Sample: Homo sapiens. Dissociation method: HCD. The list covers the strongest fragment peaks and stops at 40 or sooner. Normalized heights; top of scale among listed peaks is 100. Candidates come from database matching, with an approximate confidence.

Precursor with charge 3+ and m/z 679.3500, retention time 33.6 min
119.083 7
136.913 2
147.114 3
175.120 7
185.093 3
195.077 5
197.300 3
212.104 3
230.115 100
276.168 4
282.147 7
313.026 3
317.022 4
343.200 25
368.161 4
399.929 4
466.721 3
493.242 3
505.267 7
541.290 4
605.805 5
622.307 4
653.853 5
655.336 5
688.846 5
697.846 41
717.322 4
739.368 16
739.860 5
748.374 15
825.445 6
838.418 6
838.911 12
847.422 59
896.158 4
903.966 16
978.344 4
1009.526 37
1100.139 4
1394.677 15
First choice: TQLPTTPSSNPSGLNQHTR (confidence 99%)
PTMs: none
Precursor mass error: +9.8 ppm
Intensity explained: 84%
Bond coverage: 11 of 18
Source protein: Peptide-N(4)-(N-acetyl-beta-glucosaminyl)asparagine amidase (NGLY1, Q96IV0)
Protein positions: 132-150
Organism: Homo sapiens
Precursor neutral mass: 2035.028 Da
Stretches of unproven order: T1-Q2, P4-T5, P7-S8, S9-N10, P11-S12, G13-L14, Q16-H17
Annotation: 175.120: y1 +R, 276.168: y2 +T, 541.290: y4 +QH, 655.336: y5 +N, 825.445: y7 +GL, 1009.526: y9 +PS, 505.267: y9²⁺, 605.805: y11²⁺ +SN, 1394.677: y13 +PS, 697.846: y13²⁺, 748.374: y14²⁺ +T, 847.422: y16²⁺ +PT, 903.966: y17²⁺ +L, 230.115: b2 +TQ, 343.200: b3 +L, 688.846: y13-H2O²⁺, 739.368: y14-H2O²⁺, 739.860: y14-NH3²⁺, 838.418: y16-H2O²⁺, 838.911: y16-NH3²⁺, 212.104: b2-H2O, 185.093: PS internal